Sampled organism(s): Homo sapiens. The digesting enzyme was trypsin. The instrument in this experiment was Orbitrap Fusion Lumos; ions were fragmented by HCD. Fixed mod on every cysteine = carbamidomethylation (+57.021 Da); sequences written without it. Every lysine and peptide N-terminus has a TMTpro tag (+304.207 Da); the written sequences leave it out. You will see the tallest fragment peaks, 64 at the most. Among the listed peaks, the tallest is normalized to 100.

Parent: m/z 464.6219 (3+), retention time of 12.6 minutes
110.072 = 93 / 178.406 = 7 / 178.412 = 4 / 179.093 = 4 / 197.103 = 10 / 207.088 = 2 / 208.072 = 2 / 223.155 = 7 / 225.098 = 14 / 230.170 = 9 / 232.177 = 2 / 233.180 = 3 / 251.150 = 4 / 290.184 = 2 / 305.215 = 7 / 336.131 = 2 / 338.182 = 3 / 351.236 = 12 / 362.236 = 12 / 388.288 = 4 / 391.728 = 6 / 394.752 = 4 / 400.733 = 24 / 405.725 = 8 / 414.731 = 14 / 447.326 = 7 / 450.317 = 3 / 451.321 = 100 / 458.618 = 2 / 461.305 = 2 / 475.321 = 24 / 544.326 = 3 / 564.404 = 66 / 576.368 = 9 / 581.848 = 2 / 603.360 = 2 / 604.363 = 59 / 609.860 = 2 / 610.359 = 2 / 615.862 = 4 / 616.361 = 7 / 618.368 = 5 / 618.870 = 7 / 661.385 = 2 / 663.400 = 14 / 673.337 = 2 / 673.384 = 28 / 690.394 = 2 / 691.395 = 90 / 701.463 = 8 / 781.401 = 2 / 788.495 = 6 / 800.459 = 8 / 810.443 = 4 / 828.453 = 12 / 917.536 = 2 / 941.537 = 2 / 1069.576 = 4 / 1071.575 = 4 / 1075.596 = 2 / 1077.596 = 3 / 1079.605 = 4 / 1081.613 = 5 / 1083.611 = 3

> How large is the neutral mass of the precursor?
Applying (m/z − 1.00728) × 3 yields 1390.844 Da.

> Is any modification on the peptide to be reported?
No modification to report.

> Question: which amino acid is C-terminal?
K, that is, lysine.

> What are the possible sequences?
GLESHIK
Confidence: 99%

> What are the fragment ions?
451.321,y1
564.404,y2
701.463,y3
351.236,y3++
788.495,y4
394.752,y4++
917.536,y5
362.236,b1
475.321,b2
604.363,b3
691.395,b4
828.453,b5
414.731,b5++
941.537,b6
673.384,b4-H2O
810.443,b5-H2O
405.725,b5-H2O++
447.326,a2
576.368,a3
663.400,a4
800.459,a5
458.618,prec-H2O+++
197.103,SH-CO internal
207.088,SH-H2O internal
223.155,HI-CO internal
225.098,SH internal
251.150,HI internal
338.182,SHI internal
110.072,imm H
305.215,whole tag

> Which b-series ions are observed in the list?
b1, b2, b3, b4, b5 and b6.

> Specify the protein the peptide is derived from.
Protein Njmu-R1 (C17orf75, Q9HAS0), residues 186 to 192.